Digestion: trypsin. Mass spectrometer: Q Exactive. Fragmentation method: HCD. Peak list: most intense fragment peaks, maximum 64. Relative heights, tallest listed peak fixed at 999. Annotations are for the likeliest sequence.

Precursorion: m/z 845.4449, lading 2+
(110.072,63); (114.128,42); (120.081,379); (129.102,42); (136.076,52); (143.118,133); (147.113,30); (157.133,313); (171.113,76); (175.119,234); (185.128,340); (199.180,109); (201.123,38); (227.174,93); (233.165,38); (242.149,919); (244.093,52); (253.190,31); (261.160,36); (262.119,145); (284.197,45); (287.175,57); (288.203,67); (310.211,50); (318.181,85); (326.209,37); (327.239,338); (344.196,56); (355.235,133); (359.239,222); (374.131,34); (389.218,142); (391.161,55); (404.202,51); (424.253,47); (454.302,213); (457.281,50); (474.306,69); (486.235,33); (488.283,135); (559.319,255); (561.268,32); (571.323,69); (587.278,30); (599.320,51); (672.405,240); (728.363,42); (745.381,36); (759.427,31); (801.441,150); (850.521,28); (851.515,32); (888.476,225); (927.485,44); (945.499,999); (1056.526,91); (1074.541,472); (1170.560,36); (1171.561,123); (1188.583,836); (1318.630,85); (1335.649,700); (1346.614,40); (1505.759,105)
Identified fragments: 945.499 y9, 242.149 b3, 1188.583 y11, 1335.649 y12, 1074.541 y10, 120.081 imm F, 185.128 b2, 327.239 a4, 157.133 a2, 559.319 y5, 672.405 y6, 175.119 y1, 888.476 y8, 359.239 y3, 801.441 y7, 262.119 int FN, 488.283 y4, 355.235 b4, 143.118 int LG-CO, 1171.561 y11-NH3, 1505.759 y14, 1056.526 y10-H2O, 1318.630 y12-NH3, 318.181 int GLF, 171.113 int LG, 288.203 y2, 391.161 int FNE, 244.093 int NE, 599.320 b6-NH3, 284.197 int LGL, 927.485 y9-H2O, 728.363 b7-NH3, 233.165 int LF-CO, 745.381 b7, 261.160 int LF
Proposed peptide: ALGLFNEGSELAEALR (0.99)
Chemical formula: C74H120N20O25
Theoretical neutral mass: 1688.8733 Da
Precursor error: +1.1 ppm
Matched intensity: 83%
Bonds covered: 14 of 15
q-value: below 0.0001
Order taken from the database: A1-L2